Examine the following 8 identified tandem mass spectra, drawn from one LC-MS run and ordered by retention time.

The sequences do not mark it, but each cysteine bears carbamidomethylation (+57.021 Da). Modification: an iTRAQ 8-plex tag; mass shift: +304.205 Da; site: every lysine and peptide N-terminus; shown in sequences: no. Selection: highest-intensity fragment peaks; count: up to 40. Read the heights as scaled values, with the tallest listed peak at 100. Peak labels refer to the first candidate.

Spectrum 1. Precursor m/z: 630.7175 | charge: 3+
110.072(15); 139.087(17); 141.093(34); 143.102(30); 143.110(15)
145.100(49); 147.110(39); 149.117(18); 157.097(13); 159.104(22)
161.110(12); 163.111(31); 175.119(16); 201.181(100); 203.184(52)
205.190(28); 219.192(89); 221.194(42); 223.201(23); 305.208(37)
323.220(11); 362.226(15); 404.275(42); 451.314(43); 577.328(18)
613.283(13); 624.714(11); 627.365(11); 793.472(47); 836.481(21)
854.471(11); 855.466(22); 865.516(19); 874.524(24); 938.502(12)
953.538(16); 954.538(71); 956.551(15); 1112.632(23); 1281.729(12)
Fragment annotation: 451.314 y1, 577.328 b3, 624.714 precursor-H2O³⁺
Peptide call: TGNLTSEKK
How sure: high, 90%
Alternative assignments: none close
Modifications: only the fixed ones; Molecular formula: C61[13C]21H144N21[15N]3O25; Monoisotopic mass: 1889.1350 Da; Matched intensity: 6%

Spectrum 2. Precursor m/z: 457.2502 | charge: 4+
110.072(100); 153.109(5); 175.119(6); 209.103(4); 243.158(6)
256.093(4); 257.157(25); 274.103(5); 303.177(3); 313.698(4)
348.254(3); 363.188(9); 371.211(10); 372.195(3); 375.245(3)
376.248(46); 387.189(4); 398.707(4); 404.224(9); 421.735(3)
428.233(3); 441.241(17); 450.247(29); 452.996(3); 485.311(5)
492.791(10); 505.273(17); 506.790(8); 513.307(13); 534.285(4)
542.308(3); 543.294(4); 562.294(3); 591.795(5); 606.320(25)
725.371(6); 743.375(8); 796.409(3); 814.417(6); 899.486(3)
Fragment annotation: 175.119 y1, 303.177 y3, 404.224 y4, 505.273 y5, 606.320 y6, 743.375 y7, 372.195 y7²⁺, 814.417 y8, 543.294 y11²⁺, 376.248 b1, 513.307 b2, 257.157 b2²⁺, 313.698 b3²⁺, 371.211 b4²⁺, 421.735 b5²⁺, 899.486 b6, 450.247 b6²⁺, 506.790 b7²⁺, 542.308 b8²⁺, 441.241 b10³⁺, 725.371 y7-H2O, 363.188 y7-H2O²⁺, 796.409 y8-H2O, 398.707 y8-H2O²⁺, 534.285 y11-H2O²⁺, 591.795 y12-H2O²⁺, 348.254 a1, 485.311 a2, 452.996 precursor-NH3⁴⁺, 209.103 int AH, 256.093 int DTG-H2O, 274.103 int DTG, 387.189 int LDTG, 110.072 immonium H
Peptide call: AHLDTGLAHTTTGAR
How sure: very high, 99%
Alternative assignments: none close
Modifications: only the fixed ones; Molecular formula: C70[13C]7H128N25[15N]O25; Monoisotopic mass: 1824.9749 Da; Matched intensity: 93%

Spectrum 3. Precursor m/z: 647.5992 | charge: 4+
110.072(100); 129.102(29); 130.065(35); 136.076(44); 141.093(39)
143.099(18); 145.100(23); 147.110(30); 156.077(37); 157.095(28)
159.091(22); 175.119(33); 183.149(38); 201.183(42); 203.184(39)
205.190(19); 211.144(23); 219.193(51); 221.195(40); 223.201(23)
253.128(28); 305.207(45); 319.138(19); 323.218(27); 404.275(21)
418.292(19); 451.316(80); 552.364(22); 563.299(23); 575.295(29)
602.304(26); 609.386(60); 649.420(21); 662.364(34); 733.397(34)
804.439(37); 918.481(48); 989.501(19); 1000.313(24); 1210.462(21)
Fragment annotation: 451.316 y1, 552.364 y2, 609.386 y3, 563.299 b2, 662.364 b3, 733.397 b4, 804.439 b5, 918.481 b6
Peptide call: EEVAANPSSGGTFAVSGLGTK
How sure: high, 90%
Alternative assignments: none close
Modifications: only the fixed ones; Molecular formula: C98[13C]14H183N29[15N]2O38; Monoisotopic mass: 2586.3751 Da; Matched intensity: 25%

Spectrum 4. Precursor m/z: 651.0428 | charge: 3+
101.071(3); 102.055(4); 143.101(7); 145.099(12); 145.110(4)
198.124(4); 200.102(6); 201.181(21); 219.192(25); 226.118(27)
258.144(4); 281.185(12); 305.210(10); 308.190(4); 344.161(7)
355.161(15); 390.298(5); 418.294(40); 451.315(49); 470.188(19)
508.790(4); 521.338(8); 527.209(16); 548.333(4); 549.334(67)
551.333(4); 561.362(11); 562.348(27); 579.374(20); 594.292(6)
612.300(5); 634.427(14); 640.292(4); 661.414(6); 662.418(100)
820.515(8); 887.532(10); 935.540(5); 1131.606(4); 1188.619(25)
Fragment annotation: 451.315 y1, 579.374 y2, 820.515 y5, 935.540 y6, 418.294 b1, 549.334 b2, 662.418 b3, 887.532 b5, 1131.606 b7, 1188.619 b8, 561.362 y2-H2O, 562.348 y2-NH3, 390.298 a1, 521.338 a2, 634.427 a3, 198.124 int PQ-CO, 200.102 int AQ, 226.118 int PQ, 355.161 int PQE, 470.188 int PQED, 527.209 int PQEDG, 640.292 int PQEDGL, 101.071 immonium Q, 102.055 immonium E, 305.210 whole tag
Peptide call: LMLPQEDGLAQK
How sure: very high, 99%
Alternative assignments: none close
Modifications: only the fixed ones; Molecular formula: C72[13C]14H147N21[15N]2O25S; Monoisotopic mass: 1950.1070 Da; Matched intensity: 80%

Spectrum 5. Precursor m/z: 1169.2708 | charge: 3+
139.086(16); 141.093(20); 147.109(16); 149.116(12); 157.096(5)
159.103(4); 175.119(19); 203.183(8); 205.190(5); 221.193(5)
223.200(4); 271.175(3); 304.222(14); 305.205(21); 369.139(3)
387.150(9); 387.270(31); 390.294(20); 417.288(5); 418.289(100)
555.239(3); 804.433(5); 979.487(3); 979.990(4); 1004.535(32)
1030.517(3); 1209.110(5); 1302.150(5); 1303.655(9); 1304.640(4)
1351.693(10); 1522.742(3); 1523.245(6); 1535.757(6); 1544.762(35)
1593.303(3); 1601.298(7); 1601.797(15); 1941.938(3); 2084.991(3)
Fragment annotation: 175.119 y1, 387.270 y3, 1004.535 y10, 1303.655 y13, 979.487 y19²⁺, 1209.110 y24²⁺, 1302.150 y26²⁺, 1351.693 y27²⁺, 1544.762 y31²⁺, 418.289 b1, 804.433 b5, 271.175 y2-NH3, 1535.757 y31-H2O²⁺, 1601.298 b30-NH3²⁺, 390.294 a1, 157.096 int VG, 387.150 int PSSD, 979.990 y19²⁺ isotope, 1601.797 b30-NH3²⁺ isotope
Peptide call: LPSSDVSVGTTVTPTGWGRPSDSASGISDVLR
How sure: high, 90%
Alternative assignments: none close
Modifications: only the fixed ones; Molecular formula: C143[13C]7H245N42[15N]O53; Monoisotopic mass: 3504.8003 Da; Matched intensity: 67%

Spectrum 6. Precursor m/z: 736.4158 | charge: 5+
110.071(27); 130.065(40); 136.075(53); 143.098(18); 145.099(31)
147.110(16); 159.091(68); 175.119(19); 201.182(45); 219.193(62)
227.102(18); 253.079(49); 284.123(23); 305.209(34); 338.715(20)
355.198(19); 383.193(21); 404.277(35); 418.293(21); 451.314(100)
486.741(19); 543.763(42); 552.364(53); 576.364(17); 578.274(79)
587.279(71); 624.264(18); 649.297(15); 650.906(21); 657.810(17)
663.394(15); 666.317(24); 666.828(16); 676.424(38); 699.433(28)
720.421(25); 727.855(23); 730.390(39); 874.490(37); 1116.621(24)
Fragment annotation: 451.314 y1, 552.364 y2, 699.433 y3, 404.277 b1, 576.364 b3, 663.394 b4, 720.421 b5, 874.490 b7, 1116.621 b9, 284.123 int PEG, 383.193 int PEGV, 624.264 int PTYFD, 136.075 immonium Y, 305.209 whole tag
Peptide call: VTASGPGLEPEGVVINKPTYFDVFTK
How sure: high, 90%
Alternative assignments: none close
Modifications: only the fixed ones; Molecular formula: C149[13C]21H269N38[15N]3O48; Monoisotopic mass: 3677.0484 Da; Matched intensity: 36%

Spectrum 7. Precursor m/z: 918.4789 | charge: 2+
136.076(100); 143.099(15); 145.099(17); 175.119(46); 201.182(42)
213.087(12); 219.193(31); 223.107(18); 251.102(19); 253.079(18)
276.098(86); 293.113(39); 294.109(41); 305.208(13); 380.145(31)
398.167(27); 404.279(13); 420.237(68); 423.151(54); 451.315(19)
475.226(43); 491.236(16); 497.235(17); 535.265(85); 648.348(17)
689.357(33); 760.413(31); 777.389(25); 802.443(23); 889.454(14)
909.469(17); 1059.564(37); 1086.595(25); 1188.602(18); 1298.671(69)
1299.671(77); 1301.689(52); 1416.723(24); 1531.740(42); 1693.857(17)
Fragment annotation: 175.119 y1, 491.236 y4, 760.413 y7, 889.454 y8, 1059.564 y10, 1188.602 y11, 1301.689 y12, 1416.723 y13, 420.237 b1, 535.265 b2, 648.348 b3, 777.389 b4, 909.469 precursor-H2O²⁺
Peptide call: DDLEGLEGLVGCVR
How sure: very high, 99%
Alternative assignments: none close
Modifications: only the fixed ones; Molecular formula: C70[13C]7H130N21[15N]O27S; Monoisotopic mass: 1834.9402 Da; Matched intensity: 32%

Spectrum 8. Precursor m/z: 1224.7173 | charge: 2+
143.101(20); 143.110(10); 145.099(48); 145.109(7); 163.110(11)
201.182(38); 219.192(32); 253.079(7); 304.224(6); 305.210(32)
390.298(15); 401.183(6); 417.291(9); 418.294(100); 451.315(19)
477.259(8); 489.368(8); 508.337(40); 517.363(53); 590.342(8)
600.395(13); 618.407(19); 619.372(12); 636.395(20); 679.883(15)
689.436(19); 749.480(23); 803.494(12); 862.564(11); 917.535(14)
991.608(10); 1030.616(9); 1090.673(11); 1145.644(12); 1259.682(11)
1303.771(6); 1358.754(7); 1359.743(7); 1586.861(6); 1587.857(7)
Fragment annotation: 451.315 y1, 508.337 y2, 636.395 y3, 749.480 y4, 862.564 y5, 991.608 y6, 1090.673 y7, 1303.771 y9, 418.294 b1, 517.363 b2, 618.407 b3, 803.494 b5, 917.535 b6, 1030.616 b7, 1145.644 b8, 1259.682 b9, 1358.754 b10, 1586.861 b12, 619.372 y3-NH3, 600.395 b3-H2O, 390.298 a1, 489.368 a2, 305.210 whole tag, 1587.857 b12 isotope
Peptide call: IVTANNLDNVVEIIQGK
How sure: very high, 99%
Alternative assignments: none close
Modifications: only the fixed ones; Molecular formula: C94[13C]14H186N28[15N]2O33; Monoisotopic mass: 2447.4209 Da; Matched intensity: 65%

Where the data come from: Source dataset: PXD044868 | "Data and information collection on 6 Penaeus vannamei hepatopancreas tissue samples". This one is from Penaeus vannamei. The sample: material: hepatopancreas; treatment: white spot syndrome virus infection; time: 12 h post infection. Protein cleavage by trypsin. Mass spectrometer used: Q Exactive HF.